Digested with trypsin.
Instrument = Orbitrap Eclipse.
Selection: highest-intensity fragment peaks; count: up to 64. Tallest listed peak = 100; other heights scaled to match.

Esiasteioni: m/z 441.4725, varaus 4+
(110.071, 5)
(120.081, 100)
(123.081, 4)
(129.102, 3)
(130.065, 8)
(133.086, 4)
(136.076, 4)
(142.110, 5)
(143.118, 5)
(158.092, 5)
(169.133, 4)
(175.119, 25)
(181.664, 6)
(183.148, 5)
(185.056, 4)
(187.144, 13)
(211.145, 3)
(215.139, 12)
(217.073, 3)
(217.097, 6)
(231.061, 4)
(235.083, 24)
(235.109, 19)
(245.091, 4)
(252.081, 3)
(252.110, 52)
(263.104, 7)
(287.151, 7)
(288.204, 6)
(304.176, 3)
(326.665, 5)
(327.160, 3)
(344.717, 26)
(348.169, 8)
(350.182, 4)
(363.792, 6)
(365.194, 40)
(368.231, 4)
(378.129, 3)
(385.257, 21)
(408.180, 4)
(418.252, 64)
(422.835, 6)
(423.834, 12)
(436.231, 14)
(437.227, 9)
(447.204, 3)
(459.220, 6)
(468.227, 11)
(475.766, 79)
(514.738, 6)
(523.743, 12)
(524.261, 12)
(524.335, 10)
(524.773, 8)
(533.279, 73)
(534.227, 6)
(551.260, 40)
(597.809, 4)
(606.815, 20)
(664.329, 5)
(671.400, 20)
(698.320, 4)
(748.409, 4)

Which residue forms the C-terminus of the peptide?
Residue: arginine (R).

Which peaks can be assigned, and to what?
175.119 y1; 288.204 y2; 385.257 y3; 344.717 y5²⁺; 418.252 y6²⁺; 475.766 y7²⁺; 533.279 y8²⁺; 606.815 y9²⁺; 664.329 y10²⁺; 252.110 b2; 365.194 b3; 436.231 b4; 551.260 b5; 158.092 y1-NH3; 368.231 y3-NH3; 524.335 y4-NH3; 671.400 y5-NH3; 597.809 y9-H2O²⁺; 235.083 b2-NH3; 348.169 b3-NH3; 534.227 b5-NH3; 183.148 int(PI-CO); 211.145 int(PI); 231.061 int(DD); 235.109 int(DF-CO); 263.104 int(DF); 304.176 int(FR); 378.129 int(DFD); 110.071 Imm-H; 120.081 Imm-F

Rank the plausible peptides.
1) NHIADFDDFFRPIR: 0.99

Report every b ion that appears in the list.
b2, b3, b4 and b5.

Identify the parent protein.
Siderophore exporter MmpL5 (mmpL5, P9WJV1), residues 569 to 582.